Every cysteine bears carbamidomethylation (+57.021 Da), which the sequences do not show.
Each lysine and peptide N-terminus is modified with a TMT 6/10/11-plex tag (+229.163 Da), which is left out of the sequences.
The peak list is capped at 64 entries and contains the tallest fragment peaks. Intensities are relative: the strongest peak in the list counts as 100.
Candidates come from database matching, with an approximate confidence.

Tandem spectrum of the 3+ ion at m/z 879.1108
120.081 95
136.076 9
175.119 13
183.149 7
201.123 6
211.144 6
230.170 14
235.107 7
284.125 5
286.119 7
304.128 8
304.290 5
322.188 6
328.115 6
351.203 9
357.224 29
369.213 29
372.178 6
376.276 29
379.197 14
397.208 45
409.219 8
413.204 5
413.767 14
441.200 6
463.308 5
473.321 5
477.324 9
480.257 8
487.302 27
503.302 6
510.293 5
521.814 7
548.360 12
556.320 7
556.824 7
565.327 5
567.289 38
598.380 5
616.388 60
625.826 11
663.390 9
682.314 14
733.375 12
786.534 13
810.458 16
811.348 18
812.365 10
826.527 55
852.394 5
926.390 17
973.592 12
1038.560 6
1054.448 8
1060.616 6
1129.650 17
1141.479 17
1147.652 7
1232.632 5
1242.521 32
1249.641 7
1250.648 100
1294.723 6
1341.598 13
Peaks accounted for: 175.119 y1 +R, 322.188 y2 +F, 409.219 y3 +S, 480.257 y4 +A, 567.289 y5 +S, 682.314 y6 +N(deam), 811.348 y7 +E, 926.390 y8 +D, 1054.448 y9 +Q, 1141.479 y10 +S, 1242.521 y11 +T, 1341.598 y12 +V, 503.302 b3 +SVS, 616.388 b4 +L, 826.527 b6 +PI, 973.592 b7 +F, 1060.616 b8 +S, 1147.652 b9 +S, 1294.723 b10 +F, 598.380 b4-H2O, 1129.650 b9-H2O, 183.149 internal LP-CO, 201.123 internal SL, 211.144 internal LP, 235.107 internal FS, 120.081 imm(F), 230.170 cleaved tag
Top candidate: SVSLPIFSSFVTSQDEN(deam)SASFR
Confidence: 0.99
Not ruled out: none in contention
Mods: deamidation on N17; Monoisotopic mass: 2634.3016 Da; Matched intensity: 50%; Cleavages seen: 18 of 21; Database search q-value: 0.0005

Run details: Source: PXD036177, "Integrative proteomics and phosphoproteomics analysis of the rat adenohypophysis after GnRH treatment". Material from Rattus norvegicus was analysed. Sample conditions: material: adenohypophysis; multiplexed conditions: negative control and GnRH (gonadorelin) treated. Digestion of the proteins employed trypsin. Acquisition: HCD on Q Exactive HF.